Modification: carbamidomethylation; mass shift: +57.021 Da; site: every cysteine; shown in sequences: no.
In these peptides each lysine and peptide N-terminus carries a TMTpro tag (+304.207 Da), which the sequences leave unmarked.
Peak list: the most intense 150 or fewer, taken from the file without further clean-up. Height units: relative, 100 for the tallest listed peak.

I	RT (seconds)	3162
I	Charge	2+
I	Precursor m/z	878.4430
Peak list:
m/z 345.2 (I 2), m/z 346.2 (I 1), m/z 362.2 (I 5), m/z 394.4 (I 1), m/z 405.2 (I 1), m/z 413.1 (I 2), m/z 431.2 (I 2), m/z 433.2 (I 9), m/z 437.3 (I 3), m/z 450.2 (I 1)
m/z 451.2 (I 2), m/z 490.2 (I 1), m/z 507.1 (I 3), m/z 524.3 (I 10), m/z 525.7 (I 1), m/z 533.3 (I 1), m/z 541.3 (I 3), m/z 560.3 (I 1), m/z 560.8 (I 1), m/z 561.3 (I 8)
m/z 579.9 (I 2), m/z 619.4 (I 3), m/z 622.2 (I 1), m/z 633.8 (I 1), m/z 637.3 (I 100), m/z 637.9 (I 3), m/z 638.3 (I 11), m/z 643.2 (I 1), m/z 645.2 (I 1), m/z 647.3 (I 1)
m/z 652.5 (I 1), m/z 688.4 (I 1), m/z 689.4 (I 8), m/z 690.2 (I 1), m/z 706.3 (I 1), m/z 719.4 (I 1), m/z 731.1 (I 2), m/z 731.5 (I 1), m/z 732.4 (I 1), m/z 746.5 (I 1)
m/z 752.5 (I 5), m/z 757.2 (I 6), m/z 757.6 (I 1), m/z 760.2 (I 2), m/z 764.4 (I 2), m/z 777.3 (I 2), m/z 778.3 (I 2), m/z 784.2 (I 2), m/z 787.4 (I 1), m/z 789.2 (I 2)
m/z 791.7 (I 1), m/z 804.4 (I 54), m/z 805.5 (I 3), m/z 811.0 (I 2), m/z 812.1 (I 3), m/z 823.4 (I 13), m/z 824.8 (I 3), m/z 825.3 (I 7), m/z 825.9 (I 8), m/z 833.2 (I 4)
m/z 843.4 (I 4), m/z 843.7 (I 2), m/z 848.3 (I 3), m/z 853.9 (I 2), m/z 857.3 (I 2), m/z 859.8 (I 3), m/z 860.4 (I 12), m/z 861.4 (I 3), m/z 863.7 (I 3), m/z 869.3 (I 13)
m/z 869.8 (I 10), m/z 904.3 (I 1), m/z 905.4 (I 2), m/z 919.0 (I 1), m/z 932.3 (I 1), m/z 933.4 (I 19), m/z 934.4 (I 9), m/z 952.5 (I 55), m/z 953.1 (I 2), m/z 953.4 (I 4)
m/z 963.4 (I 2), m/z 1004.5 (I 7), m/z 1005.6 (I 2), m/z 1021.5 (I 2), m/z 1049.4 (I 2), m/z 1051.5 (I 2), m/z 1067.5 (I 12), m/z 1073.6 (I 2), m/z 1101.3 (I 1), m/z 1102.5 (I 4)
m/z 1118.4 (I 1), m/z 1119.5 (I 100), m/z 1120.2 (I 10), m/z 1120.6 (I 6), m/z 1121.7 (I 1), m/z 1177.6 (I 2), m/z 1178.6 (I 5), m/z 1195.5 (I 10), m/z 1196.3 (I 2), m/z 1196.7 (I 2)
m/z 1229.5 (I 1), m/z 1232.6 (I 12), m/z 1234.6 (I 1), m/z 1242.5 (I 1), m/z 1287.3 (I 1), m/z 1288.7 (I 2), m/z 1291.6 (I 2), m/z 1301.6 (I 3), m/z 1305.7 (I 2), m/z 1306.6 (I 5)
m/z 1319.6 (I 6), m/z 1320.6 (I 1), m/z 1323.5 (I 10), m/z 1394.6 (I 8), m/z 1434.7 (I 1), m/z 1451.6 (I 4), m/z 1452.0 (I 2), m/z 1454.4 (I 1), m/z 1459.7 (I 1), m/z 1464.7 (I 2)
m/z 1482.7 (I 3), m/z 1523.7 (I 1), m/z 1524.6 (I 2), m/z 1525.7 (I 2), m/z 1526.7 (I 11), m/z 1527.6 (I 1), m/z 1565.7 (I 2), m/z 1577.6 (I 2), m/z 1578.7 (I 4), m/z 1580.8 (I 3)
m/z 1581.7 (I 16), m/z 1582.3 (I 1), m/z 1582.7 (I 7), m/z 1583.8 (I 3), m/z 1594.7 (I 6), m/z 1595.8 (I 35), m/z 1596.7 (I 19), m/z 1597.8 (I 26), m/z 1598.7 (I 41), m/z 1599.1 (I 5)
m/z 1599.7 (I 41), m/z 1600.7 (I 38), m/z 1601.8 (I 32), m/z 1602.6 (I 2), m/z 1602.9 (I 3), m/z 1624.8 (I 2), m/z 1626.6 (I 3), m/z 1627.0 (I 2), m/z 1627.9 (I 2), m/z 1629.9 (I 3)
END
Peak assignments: y3 +YVR (437.3) | y4 +S (524.3) | y5 +L (637.3) | y6 +D (752.5) | y7 +A (823.4) | y8 +E (952.5) | y9 +D (1067.5) | y10 +Q (1195.5) | y11 +Q (1323.5) | y12 +A (1394.6) | b1 +G (362.2) | b2 +A (433.2) | b3 +Q (561.3) | b4 +Q (689.4) | b5 +D (804.4) | b6 +E (933.4) | b7 +A (1004.5) | b8 +D (1119.5) | b9 +L (1232.6) | b10 +S (1319.6) | b11 +Y (1482.7) | b12 +V (1581.7) | y5-H2O (619.4) | y9-H2O (1049.4) | y10-H2O (1177.6) | y10-NH3 (1178.6) | y11-NH3 (1306.6) | b8-NH3 (1102.5) | b10-H2O (1301.6) | parent-H2O++ (869.3) | b6 isotope (934.4) | b7 isotope (1005.6) | b10 isotope (1320.6)
Potential peptides:
* GAQQDEADLSYVR (99%)
PTMs: only the fixed ones
Chemical formula: C68[13C]7H119N19[15N]2O27
Explained intensity: 50%
Cleavages seen: 12 of 12
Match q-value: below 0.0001
Taxon: Streptomyces formicae
Stretches of unproven order: none

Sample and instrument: Biological source: Streptomyces formicae. The digest was prepared with trypsin. Instrument and fragmentation method: Orbitrap Eclipse, CID. Expect fragment mass errors of up to 0.5 m/z.